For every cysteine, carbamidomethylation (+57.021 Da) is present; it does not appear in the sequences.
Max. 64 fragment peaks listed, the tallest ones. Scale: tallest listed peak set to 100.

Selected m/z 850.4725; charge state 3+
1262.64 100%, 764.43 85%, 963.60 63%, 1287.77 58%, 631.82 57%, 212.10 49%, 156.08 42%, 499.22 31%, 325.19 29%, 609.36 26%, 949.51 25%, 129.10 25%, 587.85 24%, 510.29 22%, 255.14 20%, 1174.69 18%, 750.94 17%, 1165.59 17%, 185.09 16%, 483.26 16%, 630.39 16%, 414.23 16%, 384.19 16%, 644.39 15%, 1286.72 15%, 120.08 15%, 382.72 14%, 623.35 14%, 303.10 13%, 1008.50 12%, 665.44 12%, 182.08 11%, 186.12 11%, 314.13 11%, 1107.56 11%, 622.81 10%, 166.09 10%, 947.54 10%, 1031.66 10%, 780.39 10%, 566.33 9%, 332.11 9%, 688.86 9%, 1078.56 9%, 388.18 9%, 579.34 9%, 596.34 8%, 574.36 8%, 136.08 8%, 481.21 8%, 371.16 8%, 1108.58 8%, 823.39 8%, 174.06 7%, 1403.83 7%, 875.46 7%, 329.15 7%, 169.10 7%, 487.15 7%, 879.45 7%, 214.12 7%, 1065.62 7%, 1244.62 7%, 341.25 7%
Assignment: GPGGQLIKVIPNLPSEGQPALVEVH
How sure: 99%
Chemical formula: C115H189N31O34
Precursor error: -2.2 ppm
Matched intensity: 72%
Cleavages seen: 14 of 24
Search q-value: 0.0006
Taxon: Homo sapiens
Neutral mass: 2548.396 Da
Order not shown by the fragments: G1-G3, G4-I7, K8-I10, P11-N12, G17-Q18, P19-A20
Ions assigned: 1262.64 y12, 764.43 y7, 963.60 b10, 1287.77 b13, 631.82 y12++, 212.10 b3, 156.08 y1, 499.22 int(PSEGQ), 325.19 y6-H2O++, 609.36 int(PALVEV), 949.51 y9, 587.85 b12++, 510.29 int(PALVE), 255.14 y2, 1174.69 b12, 1165.59 y11, 185.09 int(PS), 483.26 y4, 384.19 y3, 644.39 b13++, 382.72 y7++, 623.35 b7, 314.13 int(PSE), 622.81 y12-H2O++, 566.33 int(PGGQLI), 1078.56 y10, 579.34 b12-NH3++, 596.34 y5, 371.16 int(PSEG), 875.46 y8-NH3, 169.10 int(PA), 1244.62 y12-H2O, 341.25 int(IKV)

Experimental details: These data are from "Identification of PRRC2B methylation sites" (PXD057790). The biological material was derived from Homo sapiens. Experimental condition: strain: HEK 293T; extract: chymotrypsin digest. The enzyme used for digestion was chymotrypsin. Acquired on Q Exactive with HCD.